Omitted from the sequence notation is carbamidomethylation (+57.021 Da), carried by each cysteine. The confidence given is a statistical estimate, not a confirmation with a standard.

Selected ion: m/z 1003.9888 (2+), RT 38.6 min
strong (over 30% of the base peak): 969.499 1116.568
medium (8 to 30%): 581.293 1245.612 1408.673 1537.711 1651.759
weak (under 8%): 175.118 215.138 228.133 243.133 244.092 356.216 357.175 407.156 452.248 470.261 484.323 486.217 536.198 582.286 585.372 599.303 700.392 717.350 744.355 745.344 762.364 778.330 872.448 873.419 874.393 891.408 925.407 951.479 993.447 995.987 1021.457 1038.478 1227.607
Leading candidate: ELLNEYEFPGDDTPIVR (secure, 99%)
PTMs: none | Backbone bonds with an ion: 12 of 16 | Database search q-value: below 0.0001 | Species: Ferrimicrobium acidiphilum | Neutral mass: 2005.963 Da | Order taken from the database: E1-L2, G10-D11, P14-V16
Assigned peaks: 175.118 = y1, 215.138 = a2, 228.133 = internal LN, 243.133 = b2, 244.092 = internal NE, 356.216 = b3, 357.175 = internal LNE, 407.156 = internal NEY, 452.248 = b4-H2O, 470.261 = b4, 484.323 = y4, 536.198 = internal NEYE, 581.293 = b5-H2O, 585.372 = y5, 599.303 = b5, 700.392 = y6, 744.355 = b6-H2O, 745.344 = b6-NH3, 762.364 = b6, 872.448 = y8, 891.408 = b7, 969.499 = y9, 1021.457 = b8-NH3, 1038.478 = b8, 1116.568 = y10, 1227.607 = y11-H2O, 1245.612 = y11, 1408.673 = y12, 1537.711 = y13, 1651.759 = y14

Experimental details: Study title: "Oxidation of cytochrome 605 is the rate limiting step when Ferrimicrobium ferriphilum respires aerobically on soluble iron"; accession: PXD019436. Taxonomy: Ferrimicrobium acidiphilum DSM 19497. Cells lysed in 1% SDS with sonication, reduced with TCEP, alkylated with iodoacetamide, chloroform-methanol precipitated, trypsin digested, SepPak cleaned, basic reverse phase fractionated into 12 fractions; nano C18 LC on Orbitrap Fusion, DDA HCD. Conditions of this sample: strain: DSM 19497; material: cells. The proteins underwent trypsin digestion. Instrument and fragmentation method: Orbitrap Fusion, HCD.